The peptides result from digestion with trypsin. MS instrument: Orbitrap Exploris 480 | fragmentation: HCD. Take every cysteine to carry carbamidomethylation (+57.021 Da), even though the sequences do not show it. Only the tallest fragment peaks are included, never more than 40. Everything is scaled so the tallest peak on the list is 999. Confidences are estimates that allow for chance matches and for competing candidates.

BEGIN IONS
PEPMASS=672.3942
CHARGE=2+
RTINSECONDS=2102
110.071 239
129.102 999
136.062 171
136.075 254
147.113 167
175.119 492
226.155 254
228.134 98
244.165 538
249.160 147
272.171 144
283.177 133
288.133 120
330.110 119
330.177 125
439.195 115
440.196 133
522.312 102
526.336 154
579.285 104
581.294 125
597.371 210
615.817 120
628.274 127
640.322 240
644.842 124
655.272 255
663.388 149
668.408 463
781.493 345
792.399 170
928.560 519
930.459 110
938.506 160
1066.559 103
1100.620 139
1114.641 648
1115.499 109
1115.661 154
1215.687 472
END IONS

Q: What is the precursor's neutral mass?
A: 1342.774 Da, where the mass equals 2 times (m/z − 1.00728).

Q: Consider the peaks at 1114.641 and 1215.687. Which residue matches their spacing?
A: gap=101.046; residue=threonine (T); residue mass=101.048

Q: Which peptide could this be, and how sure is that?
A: KTWFIAAGPKPK
Confidence: 99%
Alternative assignments: none

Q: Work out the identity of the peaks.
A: [(129.102, "y1-H2O"), (147.113, "y1"), (226.155, "y2-H2O"), (244.165, "y2"), (283.177, "internal-GPK"), (288.133, "internal-TW"), (526.336, "y5"), (597.371, "y6"), (663.388, "p-H2O^2+"), (668.408, "y7"), (781.493, "y8"), (928.560, "y9"), (1100.620, "b10"), (1114.641, "y10"), (1215.687, "y11")]